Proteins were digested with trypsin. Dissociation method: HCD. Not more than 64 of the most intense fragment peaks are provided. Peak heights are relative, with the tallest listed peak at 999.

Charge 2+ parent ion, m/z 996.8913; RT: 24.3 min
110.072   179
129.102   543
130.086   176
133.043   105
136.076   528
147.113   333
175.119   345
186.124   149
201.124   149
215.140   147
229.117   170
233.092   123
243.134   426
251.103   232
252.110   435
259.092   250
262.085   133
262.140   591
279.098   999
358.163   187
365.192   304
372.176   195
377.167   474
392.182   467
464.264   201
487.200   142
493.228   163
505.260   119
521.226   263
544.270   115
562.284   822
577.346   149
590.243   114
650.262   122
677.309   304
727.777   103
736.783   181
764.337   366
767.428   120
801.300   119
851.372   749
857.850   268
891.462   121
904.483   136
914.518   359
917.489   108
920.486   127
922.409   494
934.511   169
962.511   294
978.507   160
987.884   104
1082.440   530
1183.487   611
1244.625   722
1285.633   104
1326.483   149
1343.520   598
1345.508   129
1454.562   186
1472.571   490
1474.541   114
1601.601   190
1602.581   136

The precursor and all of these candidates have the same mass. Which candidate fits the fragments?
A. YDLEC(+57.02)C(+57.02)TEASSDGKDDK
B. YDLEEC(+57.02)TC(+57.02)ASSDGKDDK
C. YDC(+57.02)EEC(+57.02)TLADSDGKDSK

The answer is YDLEEC(+57.02)TC(+57.02)ASSDGKDDK, option B.

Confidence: 0.99
Fragment ions: y1-H2O 129.102, y1-NH3 130.086, immonium C(cam) 133.043, immonium Y 136.076, y1 147.113, GK internal 186.124, DL-CO internal 201.124, LE-CO internal 215.140, DL internal 229.117, LE internal 243.134, a2 251.103, EE internal 259.092, C(+57.02)T internal 262.085, y2 262.140, b2 279.098, DLE internal 358.163, LEE internal 372.176, y3 377.167, b3 392.182, DLEE internal 487.200, a4 493.228, y4 505.260, b4 521.226, y5-H2O 544.270, y5 562.284, b5 650.262, y6 677.309, y13-H2O++ 727.777, y13++ 736.783, y7 764.337, y14++ 801.300, y8 851.372, y15++ 857.850, y9 922.409, prec-H2O++ 987.884, y10 1082.440, y11 1183.487, y12-NH3 1326.483, y12 1343.520, y13-H2O 1454.562, y13 1472.571, y14 1601.601